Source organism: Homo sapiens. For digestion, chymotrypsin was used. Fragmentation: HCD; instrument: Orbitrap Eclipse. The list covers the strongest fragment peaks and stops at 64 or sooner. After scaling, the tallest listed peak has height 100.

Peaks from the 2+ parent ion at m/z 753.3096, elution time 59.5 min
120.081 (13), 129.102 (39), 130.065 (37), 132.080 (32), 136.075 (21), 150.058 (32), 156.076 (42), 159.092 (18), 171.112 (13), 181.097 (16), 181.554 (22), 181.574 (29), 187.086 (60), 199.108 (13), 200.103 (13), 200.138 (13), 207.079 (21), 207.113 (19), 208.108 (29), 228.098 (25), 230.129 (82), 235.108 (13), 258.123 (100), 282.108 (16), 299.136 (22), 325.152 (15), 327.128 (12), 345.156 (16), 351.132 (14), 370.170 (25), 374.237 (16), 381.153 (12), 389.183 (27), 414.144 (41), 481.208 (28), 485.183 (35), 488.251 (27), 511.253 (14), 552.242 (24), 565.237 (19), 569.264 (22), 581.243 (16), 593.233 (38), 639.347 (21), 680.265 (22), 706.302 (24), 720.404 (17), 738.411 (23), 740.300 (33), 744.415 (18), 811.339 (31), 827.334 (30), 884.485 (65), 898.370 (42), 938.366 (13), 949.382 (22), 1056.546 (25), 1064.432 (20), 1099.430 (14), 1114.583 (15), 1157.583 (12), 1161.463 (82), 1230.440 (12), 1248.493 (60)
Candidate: AWSPDNEHFASGGM
How sure: 99%
Modifications: none; Formula: C65H88N18O22S; Calculated mass: 1504.6041 Da; Precursor mass error: +0.3 ppm; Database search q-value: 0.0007; Protein match: WD repeat-containing protein 1 (WDR1, O75083); Residues: 539-552; Species: Homo sapiens; Neutral mass: 1504.605 Da; Termini: one end was not made by the enzyme; Stretches of unproven order: A1-W2, P4-D5, N6-E7, H8-A10, S11-G12
Labelled peaks:
150.058,y1
207.079,y2
351.132,y4
706.302,y7
949.382,y9
1161.463,y11
1248.493,y12
258.123,b2
345.156,b3
230.129,a2
327.128,internal-PDN
381.153,internal-NEH
593.233,internal-PDNEH
740.300,internal-PDNEHF
120.081,imm. F
159.092,imm. W